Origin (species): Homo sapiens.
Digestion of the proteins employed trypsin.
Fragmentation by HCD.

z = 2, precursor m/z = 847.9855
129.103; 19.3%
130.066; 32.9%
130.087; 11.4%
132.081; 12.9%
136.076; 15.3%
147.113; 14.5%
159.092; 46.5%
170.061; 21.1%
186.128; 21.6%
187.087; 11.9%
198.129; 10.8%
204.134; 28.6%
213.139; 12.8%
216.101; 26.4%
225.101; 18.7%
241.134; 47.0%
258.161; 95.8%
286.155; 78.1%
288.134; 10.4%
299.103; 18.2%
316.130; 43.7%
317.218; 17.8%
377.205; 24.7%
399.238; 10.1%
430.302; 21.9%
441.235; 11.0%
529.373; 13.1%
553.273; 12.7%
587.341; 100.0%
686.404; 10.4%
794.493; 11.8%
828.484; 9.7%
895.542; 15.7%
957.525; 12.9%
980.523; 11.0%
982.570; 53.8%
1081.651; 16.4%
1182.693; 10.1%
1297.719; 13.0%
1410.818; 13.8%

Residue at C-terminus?
Residue: lysine (K).

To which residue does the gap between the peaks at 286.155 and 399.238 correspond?
Difference 113.083, in line with leucine or isoleucine (L/I) (residue mass 113.084).

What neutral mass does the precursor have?
From (m/z − 1.00728) × 2 we get 1693.956 Da.

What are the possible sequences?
{"WVLNTVSTGAHVLLGK": 0.99}

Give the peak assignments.
* 258.16 = a2
* 286.16 = b2
* 982.57 = y10
* 159.09 = immonium W
* 204.13 = y2
* 430.30 = y4
* 129.10 = y1-H2O
* 317.22 = y3
* 1081.65 = y11
* 895.54 = y9
* 147.11 = y1
* 529.37 = y5
* 794.49 = y8
* 130.09 = y1-NH3
* 399.24 = b3
* 1182.69 = y12
Another precursor seems to contribute: WELSGYEAAVPITEK, charge 2, m/z 846.93; its peaks: b2 316.13, y3 377.21, y5 587.34, y8 828.48, y9 957.53